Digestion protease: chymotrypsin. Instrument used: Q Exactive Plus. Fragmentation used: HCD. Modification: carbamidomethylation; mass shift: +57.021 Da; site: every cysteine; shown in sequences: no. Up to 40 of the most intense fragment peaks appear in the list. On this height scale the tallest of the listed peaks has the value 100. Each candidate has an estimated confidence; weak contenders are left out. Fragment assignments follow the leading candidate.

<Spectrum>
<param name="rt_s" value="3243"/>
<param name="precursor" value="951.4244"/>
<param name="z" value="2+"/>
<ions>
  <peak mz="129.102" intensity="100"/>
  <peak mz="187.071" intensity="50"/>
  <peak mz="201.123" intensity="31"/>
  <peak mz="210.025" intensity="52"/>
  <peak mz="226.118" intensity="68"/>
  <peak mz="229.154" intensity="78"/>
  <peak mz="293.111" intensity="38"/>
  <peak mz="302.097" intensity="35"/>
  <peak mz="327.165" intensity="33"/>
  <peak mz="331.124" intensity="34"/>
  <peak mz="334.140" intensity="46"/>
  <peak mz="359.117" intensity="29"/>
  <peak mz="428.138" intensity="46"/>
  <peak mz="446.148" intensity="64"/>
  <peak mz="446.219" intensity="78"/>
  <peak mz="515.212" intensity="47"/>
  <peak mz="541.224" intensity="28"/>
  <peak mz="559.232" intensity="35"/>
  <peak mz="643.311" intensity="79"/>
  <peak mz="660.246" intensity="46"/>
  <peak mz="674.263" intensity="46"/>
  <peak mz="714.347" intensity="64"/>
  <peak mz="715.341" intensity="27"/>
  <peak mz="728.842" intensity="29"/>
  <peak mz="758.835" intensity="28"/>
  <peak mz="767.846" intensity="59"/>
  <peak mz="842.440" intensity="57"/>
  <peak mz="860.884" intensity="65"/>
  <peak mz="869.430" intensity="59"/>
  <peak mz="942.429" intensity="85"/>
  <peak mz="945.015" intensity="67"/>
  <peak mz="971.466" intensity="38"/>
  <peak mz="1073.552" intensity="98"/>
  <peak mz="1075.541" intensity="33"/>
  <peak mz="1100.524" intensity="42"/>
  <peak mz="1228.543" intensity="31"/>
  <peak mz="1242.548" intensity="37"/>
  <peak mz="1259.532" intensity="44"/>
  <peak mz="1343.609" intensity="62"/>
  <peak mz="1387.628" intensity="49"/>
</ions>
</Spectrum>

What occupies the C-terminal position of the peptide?
Tyrosine (Y).

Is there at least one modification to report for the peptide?
No, none.

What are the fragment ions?
515.212 y4; 643.311 y5; 714.347 y6; 842.440 y7; 971.466 y8; 1100.524 y9; 1343.609 y11; 728.842 y12^2; 331.124 b4; 446.148 b5; 559.232 b6; 674.263 b7; 1259.532 b12; 1387.628 b13; 767.846 b14^2; 860.884 b16^2; 293.111 y2-H2O; 428.138 b5-H2O; 541.224 b6-H2O; 758.835 b14-H2O^2; 942.429 parent-H2O^2; 187.071 int. GE; 302.097 int. GED; 334.140 int. FGE; 359.117 int. GGED

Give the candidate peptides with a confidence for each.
{"SGGEDLDQEEKAKFGEY": "99%"}

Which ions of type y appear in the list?
y4, y5, y6, y7, y8, y9, y11 and y12.